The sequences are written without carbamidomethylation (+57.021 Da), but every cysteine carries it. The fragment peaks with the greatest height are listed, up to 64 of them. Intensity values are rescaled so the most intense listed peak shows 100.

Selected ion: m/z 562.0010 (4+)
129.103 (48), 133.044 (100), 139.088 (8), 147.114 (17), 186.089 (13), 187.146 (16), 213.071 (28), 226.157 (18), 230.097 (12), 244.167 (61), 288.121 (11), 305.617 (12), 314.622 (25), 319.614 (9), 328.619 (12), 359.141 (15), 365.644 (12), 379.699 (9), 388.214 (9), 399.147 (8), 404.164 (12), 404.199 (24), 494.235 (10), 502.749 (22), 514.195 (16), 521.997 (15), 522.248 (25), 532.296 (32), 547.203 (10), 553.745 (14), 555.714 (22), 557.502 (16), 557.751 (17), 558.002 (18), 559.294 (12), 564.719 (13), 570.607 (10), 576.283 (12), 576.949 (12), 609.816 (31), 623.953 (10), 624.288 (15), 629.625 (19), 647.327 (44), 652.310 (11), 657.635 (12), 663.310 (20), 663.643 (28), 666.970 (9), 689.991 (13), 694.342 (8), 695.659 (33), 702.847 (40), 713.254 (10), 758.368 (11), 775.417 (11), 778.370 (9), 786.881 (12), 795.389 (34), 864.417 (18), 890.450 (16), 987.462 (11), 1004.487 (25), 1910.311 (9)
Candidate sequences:
#1 CPTCHGQGETINDKDKCPK: very strong
Modified residues: only the fixed ones; Elemental formula: C89H145N29O33S3; Theoretical neutral mass: 2243.9722 Da; Error: +1.2 ppm; Protein match: DnaJ homolog subfamily A member 2-like (LOC113501015, A0A7E5WAV9); Position in protein: 180-198; Species: Trichoplusia ni
Fragment ions: 129.103 y1-H2O, 133.044 a1, 147.114 y1, 186.089 GQ internal, 226.157 y2-H2O, 230.097 a2, 244.167 y2, 288.121 GET internal, 319.614 b5-H2O²⁺, 328.619 b5²⁺, 359.141 b3, 379.699 y6-NH3²⁺, 388.214 y6²⁺, 399.147 TCH internal, 404.164 DKC internal, 404.199 y3, 494.235 y8-NH3²⁺, 502.749 y8²⁺, 514.195 b9²⁺, 521.997 y18⁴⁺, 522.248 y18⁴⁺ iso1, 532.296 y4, 555.714 b10-H2O²⁺, 557.502 precursor-H2O⁴⁺, 557.751 precursor-NH3⁴⁺, 558.002 precursor-NH3⁴⁺ iso1, 559.294 y9²⁺, 564.719 b10²⁺, 576.283 y15³⁺, 609.816 y10²⁺, 629.625 y16³⁺, 647.327 y5, 663.310 y17³⁺, 663.643 y17³⁺ iso1, 694.342 y12-NH3²⁺, 695.659 y18³⁺, 702.847 y12²⁺, 713.254 b6, 758.368 y13-NH3²⁺, 775.417 y6, 786.881 y14-NH3²⁺, 795.389 y14²⁺, 890.450 y7, 987.462 y8-NH3, 1004.487 y8

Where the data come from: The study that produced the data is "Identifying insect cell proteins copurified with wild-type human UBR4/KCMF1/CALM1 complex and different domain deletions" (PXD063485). The specimen is from Trichoplusia ni. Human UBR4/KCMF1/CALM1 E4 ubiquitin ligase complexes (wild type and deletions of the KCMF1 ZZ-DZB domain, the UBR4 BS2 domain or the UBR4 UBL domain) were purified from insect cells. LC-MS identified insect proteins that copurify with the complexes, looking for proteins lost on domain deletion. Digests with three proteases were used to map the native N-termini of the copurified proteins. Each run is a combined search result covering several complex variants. Sample conditions: strain: High Five cells; material: purified recombinant human UBR4/KCMF1/CALM1 complex with copurified insect proteins; extract: HisTrap affinity and size-exclusion purification. Digestion of the proteins employed trypsin. Precursors were fragmented using HCD; instrument: Orbitrap Exploris 480.